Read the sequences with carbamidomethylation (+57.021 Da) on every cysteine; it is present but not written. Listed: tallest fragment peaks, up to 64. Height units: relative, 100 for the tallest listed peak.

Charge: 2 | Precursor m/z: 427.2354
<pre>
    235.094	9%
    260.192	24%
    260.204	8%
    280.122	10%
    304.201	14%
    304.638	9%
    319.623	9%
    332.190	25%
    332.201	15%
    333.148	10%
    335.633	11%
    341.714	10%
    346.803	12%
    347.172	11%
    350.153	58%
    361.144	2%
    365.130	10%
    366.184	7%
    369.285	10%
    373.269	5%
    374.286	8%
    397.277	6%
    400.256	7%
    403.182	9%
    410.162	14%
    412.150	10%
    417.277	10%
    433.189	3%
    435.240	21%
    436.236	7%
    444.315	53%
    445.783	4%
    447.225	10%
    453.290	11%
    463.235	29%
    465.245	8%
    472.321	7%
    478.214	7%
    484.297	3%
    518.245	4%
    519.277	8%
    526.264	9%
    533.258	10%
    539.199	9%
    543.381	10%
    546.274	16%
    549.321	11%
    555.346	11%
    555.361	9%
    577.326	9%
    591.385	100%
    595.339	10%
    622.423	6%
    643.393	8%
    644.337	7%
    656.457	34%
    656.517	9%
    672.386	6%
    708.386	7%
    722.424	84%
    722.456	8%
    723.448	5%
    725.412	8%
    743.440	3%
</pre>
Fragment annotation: {"y2": 260.192, "y4": 444.315, "y5": 591.385, "y6": 722.424, "a2": 235.094, "internal MFA": 350.153, "internal MFAI": 463.235}
Possible sequences: {"MMFAILK": 0.95}
PTMs: none
Error: -4.6 ppm
Organism: Caulobacter vibrioides
Neutral mass: 852.456 Da
Peptide ends: one end was not made by the enzyme
Order not shown by the fragments: A4-I5, L6-K7

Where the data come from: Source organism: Caulobacter vibrioides NA1000. Recorded for this sample: strain: NA1000; medium: PYE. Proteins were cut into peptides with trypsin. The spectra were recorded on timsTOF Pro.